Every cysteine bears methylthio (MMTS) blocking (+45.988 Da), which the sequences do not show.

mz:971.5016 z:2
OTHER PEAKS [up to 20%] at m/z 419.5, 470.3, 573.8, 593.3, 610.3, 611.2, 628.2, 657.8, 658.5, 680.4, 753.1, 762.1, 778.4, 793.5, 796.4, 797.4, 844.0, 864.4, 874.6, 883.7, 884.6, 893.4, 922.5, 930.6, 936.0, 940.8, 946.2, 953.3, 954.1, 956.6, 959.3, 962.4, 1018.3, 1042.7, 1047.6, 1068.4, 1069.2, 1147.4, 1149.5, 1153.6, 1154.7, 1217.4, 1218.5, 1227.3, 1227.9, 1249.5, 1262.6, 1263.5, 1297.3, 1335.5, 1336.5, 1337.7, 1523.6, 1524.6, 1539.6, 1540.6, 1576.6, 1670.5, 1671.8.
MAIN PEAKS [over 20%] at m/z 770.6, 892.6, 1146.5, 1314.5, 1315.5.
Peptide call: ASPFPQPAPQQLNFFPR
Certainty: 0.99
PTMs: none | Molecular formula: C92H132N24O23 | Calculated monoisotopic mass: 1940.9897 Da | Precursor mass error: -0.6 ppm | Intensity explained: 76% | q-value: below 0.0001 | Protein: Cuticular protein (BEMITA_LOCUS6401, A0A9P0CE24) | Location: 365-381 | Taxon: Bemisia tabaci
Explained peaks: 573.8 (y9(2+)); 610.3 (b6-H2O); 628.2 (b6); 657.8 (y11(2+)); 680.4 (y5); 770.6 (y13(2+)); 778.4 (b8-H2O); 793.5 (y6); 796.4 (b8); 797.4 (b8 iso1); 844.0 (y14(2+)); 892.6 (y15(2+)); 936.0 (y16(2+)); 962.4 (parent-H2O(2+)); 1146.5 (y9); 1147.4 (y9 iso1); 1149.5 (b11); 1217.4 (y10); 1262.6 (b12); 1314.5 (y11); 1315.5 (y11 iso1); 1523.6 (b14); 1524.6 (b14 iso1); 1539.6 (y13); 1540.6 (y13 iso1)

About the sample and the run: The analysed material came from Bemisia tabaci. Sample conditions: material: whole adult insects; medium: cotton seedlings. Proteolytic enzyme: trypsin. MS/MS acquired on LTQ Orbitrap Velos. The fragment scans are low resolution (about ±0.5 m/z).